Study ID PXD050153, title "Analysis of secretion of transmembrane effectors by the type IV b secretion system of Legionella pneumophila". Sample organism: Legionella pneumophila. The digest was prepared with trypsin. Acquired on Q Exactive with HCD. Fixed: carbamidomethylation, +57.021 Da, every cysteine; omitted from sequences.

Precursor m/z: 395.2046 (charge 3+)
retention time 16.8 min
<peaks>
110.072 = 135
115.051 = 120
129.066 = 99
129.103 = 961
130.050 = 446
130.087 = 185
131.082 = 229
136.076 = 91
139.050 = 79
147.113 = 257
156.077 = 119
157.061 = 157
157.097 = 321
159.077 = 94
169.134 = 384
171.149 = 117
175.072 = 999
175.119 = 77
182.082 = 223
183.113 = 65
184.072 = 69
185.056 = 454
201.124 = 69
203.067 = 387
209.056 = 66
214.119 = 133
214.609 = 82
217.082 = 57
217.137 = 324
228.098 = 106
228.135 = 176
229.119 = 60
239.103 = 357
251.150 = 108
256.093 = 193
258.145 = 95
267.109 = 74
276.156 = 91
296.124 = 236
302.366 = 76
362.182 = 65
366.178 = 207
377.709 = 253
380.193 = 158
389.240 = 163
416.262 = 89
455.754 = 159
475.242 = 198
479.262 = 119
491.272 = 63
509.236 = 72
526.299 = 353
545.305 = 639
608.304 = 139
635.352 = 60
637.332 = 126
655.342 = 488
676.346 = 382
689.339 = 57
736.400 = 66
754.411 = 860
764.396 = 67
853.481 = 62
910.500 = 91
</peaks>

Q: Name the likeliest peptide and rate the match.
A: DSAGVVEHLEK
P(correct): 0.99
Other contenders: none in contention

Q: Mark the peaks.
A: {"147.113": "y1", "276.156": "y2", "389.240": "y3", "526.299": "y4", "655.342": "y5", "754.411": "y6", "377.709": "y6^2+", "853.481": "y7", "910.500": "y8", "455.754": "y8^2+", "491.272": "y9^2+", "203.067": "b2", "129.103": "y1-H2O", "130.087": "y1-NH3", "258.145": "y2-H2O", "637.332": "y5-H2O", "736.400": "y6-H2O", "185.056": "b2-H2O", "256.093": "b3-H2O", "175.072": "a2", "129.066": "int AG", "131.082": "int SA-CO", "157.097": "int GV", "159.077": "int SA", "201.124": "int VE-CO", "228.135": "int AGV", "229.119": "int VE", "251.150": "int HL", "267.109": "int EH", "362.182": "int EHL-H2O", "366.178": "int VEH", "380.193": "int EHL", "479.262": "int VEHL", "509.236": "int EHLE", "110.072": "imm. H"}

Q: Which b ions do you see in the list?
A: b2.

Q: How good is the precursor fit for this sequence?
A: By calculation the m/z is 395.2033, which means an error of +3.3 ppm.

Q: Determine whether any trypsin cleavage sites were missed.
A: Count: 0.

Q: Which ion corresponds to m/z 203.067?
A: At m/z 203.067 the ion is b2, which denotes the first 2 residues (DS), charge 1+.